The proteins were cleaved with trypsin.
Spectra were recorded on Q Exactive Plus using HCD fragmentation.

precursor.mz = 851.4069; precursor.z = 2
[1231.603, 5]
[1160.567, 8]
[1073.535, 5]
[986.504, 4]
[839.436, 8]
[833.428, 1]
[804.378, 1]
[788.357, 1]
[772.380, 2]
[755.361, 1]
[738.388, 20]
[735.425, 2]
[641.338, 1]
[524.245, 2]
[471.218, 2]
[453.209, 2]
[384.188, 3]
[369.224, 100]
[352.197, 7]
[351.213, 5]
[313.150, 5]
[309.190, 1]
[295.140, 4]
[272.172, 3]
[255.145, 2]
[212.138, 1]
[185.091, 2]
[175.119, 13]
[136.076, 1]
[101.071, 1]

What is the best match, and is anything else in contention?
SAPSQASSFTPPASGGPR 0.90

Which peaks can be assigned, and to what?
- Q immonium, 101.071
- y1, 175.119
- y2-NH3, 255.145
- y2, 272.172
- int PSQ-H2O, 295.140
- int PSQ, 313.150
- int APSQ, 384.188
- b5-H2O, 453.209
- b5, 471.218
- b6-H2O, 524.245
- y7, 641.338
- y8, 738.388
- y16++, 772.380
- y9, 839.436
- y10, 986.504
- y11, 1073.535
- y12, 1160.567
- y13, 1231.603

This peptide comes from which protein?
Protein transport protein Sec24C (SEC24C, P53992), residues 205 to 222.

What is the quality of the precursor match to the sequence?
Calc. m/z 851.4132, error -7.4 ppm.

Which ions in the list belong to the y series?
y1, y2, y7, y8, y9, y10, y11, y12, y13 and y16.